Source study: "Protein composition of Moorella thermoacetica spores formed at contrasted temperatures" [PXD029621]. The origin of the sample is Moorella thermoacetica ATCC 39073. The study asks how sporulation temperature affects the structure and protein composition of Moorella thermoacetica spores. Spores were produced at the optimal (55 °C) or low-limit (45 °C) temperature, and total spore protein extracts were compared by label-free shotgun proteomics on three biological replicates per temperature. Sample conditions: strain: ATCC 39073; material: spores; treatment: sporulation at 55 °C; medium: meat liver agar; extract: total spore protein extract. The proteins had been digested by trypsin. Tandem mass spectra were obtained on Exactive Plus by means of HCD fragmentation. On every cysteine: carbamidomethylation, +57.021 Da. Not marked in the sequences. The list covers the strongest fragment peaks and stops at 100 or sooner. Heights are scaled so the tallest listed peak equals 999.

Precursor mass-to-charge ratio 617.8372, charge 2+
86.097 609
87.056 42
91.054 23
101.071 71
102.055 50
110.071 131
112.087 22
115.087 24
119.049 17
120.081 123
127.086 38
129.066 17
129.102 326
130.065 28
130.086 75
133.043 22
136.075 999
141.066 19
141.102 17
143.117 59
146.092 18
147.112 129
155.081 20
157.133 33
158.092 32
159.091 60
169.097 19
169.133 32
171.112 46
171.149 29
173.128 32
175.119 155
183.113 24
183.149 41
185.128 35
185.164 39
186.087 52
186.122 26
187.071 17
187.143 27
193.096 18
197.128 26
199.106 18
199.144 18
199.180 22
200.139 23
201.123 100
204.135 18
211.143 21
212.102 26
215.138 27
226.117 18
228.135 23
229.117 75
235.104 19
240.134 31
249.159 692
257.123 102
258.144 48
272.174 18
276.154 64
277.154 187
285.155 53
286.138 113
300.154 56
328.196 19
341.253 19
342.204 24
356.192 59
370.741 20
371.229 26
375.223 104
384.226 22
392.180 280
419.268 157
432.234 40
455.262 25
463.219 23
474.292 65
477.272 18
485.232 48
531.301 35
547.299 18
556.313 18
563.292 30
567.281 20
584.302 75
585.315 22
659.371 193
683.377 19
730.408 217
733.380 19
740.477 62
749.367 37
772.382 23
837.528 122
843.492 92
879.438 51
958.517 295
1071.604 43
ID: YLDLAGQVVEK (prob. 0.99)
Modifications: none
Elemental formula: C56H91N13O18
Precursor error: -0.5 ppm
Matched intensity: 68%
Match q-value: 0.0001
Order not shown by the fragments: G6-Q7
Assigned peaks: Imm-L/I (86.10); Imm-Q (101.07); Imm-E (102.06); int AG (129.07); y1-18 (129.10); y1-17 (130.09); Imm-Y (136.08); y1 (147.11); int LA-28 (157.13); int GQ-28 (158.09); int VV-28 (171.15); int LA (185.13); int GQ (186.09); int VV (199.14); int QV-28 (200.14); int LD-28 (201.12); int QV (228.14); int LD (229.12); a2 (249.16); int AGQ (257.12); y2-18 (258.14); y2 (276.15); b2 (277.15); int GQV (285.16); int DLA (300.15); int LDL (342.20); int AGQV (356.19); y3 (375.22); int GQVV (384.23); b3 (392.18); y4 (474.29); y6 (659.37); y7 (730.41); y8 (843.49); y9 (958.52); y10 (1071.60)